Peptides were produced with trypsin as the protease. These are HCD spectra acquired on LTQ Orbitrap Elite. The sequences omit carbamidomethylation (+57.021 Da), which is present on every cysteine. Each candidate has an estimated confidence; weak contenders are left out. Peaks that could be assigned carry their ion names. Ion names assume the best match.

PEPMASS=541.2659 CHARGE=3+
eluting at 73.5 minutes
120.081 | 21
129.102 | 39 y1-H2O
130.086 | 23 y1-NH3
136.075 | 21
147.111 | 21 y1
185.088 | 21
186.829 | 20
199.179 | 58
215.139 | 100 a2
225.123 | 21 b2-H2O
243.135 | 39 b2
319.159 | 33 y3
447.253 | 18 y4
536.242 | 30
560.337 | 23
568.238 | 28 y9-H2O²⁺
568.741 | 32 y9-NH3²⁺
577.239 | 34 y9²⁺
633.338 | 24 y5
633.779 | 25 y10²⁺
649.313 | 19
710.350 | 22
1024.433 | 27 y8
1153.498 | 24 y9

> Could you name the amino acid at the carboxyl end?
That is lysine (K).

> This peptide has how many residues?
Length: 13 residues.

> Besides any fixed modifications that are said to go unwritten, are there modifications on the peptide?
Yes, it is modified: oxidation on M6.

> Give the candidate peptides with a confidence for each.
ELLIEM(+15.99)EDWKGDK
Estimated confidence: 95%
Not ruled out: nothing close

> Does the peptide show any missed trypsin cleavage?
1 found, after K10.